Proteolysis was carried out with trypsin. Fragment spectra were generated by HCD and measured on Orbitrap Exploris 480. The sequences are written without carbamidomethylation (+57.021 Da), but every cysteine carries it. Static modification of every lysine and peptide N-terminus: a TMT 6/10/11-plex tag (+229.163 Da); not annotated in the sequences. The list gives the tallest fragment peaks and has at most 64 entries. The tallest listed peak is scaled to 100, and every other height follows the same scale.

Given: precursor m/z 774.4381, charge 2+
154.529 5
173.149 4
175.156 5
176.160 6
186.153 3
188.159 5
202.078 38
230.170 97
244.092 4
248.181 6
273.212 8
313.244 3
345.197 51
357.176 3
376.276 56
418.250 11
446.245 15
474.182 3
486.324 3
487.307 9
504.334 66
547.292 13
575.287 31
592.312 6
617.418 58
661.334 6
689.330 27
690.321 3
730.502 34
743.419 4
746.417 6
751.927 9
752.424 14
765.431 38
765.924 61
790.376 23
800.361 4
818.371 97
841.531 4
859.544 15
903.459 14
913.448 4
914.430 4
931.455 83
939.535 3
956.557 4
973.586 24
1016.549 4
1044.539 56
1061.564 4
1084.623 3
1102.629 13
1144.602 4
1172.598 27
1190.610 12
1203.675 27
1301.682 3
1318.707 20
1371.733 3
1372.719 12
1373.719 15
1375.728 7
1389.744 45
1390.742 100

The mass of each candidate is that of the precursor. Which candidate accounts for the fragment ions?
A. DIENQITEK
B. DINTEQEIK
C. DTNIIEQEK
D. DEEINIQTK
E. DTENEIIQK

Option: E; peptide: DTENEIIQK. Matched fragment ions of the b and y series: 4 for A, 4 for B, 6 for C, 4 for D and 16 for E.

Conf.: 0.99
Annotation: 376.276 y1, 504.334 y2, 617.418 y3, 730.502 y4, 859.544 y5, 973.586 y6, 1102.629 y7, 1203.675 y8, 345.197 b1, 446.245 b2, 575.287 b3, 689.330 b4, 818.371 b5, 931.455 b6, 1044.539 b7, 1172.598 b8, 486.324 y2-H2O, 487.307 y2-NH3, 841.531 y5-H2O, 956.557 y6-NH3, 1084.623 y7-H2O, 800.361 b5-H2O, 913.448 b6-H2O, 914.430 b6-NH3, 418.250 a2, 547.292 a3, 661.334 a4, 790.376 a5, 903.459 a6, 1016.549 a7, 1144.602 a8, 765.431 parent-H2O 2+, 765.924 parent-NH3 2+, 244.092 int. EN, 357.176 int. NEI, 474.182 int. TENE, 230.170 tag ion